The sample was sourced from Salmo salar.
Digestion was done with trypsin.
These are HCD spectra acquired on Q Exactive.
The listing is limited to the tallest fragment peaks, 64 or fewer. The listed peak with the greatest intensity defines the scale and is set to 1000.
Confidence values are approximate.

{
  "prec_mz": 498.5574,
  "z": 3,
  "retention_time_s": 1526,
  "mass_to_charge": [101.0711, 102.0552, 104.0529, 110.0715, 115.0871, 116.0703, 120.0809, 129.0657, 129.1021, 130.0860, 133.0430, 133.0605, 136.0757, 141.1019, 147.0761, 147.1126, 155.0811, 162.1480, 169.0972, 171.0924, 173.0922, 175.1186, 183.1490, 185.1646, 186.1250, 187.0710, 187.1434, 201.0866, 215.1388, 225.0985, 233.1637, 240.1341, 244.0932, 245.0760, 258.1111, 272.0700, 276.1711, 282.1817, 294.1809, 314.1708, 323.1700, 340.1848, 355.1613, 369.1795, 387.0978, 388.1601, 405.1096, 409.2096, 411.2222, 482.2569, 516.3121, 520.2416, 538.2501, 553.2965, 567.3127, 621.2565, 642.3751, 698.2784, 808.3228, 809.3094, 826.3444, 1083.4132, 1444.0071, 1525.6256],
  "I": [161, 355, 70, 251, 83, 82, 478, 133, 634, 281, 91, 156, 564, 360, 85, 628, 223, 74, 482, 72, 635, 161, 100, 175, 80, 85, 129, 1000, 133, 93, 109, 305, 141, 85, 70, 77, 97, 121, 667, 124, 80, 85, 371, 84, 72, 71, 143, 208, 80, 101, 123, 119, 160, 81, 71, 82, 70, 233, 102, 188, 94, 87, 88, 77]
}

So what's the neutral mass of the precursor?
1492.650 Da = 3 × (m/z − 1.00728).

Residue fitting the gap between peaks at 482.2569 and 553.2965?
The two peaks differ by 71.0396; this matches alanine (A), residue mass 71.0371.

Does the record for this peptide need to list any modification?
Yes, modified as follows: carbamidomethylation on C9.

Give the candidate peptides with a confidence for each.
AELPAADQC[Carbamidomethyl]EDFK
Confidence in the match: secure, 99%

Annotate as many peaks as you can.
147.11 y1
294.18 y2
409.21 y3
538.25 y4
698.28 y5
826.34 y6
201.09 b2
314.17 b3
411.22 b4
482.26 b5
553.30 b6
129.10 y1-H2O
130.09 y1-NH3
276.17 y2-H2O
520.24 y4-H2O
808.32 y6-H2O
809.31 y6-NH3
173.09 a2
141.10 internal-PA-CO
169.10 internal-PA
187.07 internal-AD
240.13 internal-PAA
244.09 internal-DQ
245.08 internal-ED
282.18 internal-LPA
340.18 internal-ELP
355.16 internal-PAAD
387.10 internal-C[Carbamidomethyl]ED-H2O
405.11 internal-C[Carbamidomethyl]ED
101.07 Q immonium
102.06 E immonium
120.08 F immonium
133.04 C(cam) immonium

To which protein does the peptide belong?
Albumin 1 (alb1, P21848), residues 134 to 146 (not unique: other genes encoding it, 1).

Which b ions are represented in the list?
b2, b3, b4, b5 and b6.

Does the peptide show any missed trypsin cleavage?
Missed sites: 0.

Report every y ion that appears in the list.
y1, y2, y3, y4, y5 and y6.